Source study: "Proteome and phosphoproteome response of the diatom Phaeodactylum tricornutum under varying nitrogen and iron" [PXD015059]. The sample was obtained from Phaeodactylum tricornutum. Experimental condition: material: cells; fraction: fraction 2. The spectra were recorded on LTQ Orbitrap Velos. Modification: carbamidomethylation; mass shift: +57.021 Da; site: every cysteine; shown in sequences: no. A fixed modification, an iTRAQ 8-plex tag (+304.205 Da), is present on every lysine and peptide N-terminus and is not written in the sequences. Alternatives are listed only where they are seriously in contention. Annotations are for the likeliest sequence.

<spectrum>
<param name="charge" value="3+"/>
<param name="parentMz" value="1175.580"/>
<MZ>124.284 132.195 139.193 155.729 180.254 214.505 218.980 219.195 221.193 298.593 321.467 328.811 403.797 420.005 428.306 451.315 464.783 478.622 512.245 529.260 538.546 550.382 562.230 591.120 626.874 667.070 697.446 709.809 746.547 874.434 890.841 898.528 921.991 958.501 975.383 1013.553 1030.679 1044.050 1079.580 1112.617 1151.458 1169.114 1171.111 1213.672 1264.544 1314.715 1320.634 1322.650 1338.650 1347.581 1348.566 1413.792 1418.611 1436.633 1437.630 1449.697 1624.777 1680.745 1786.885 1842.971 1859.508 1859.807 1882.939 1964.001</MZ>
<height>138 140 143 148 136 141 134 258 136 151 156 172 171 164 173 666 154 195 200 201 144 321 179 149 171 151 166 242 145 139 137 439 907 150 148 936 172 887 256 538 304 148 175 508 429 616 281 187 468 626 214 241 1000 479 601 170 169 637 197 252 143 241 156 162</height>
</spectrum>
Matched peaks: none made
What it could be: no peptide assigned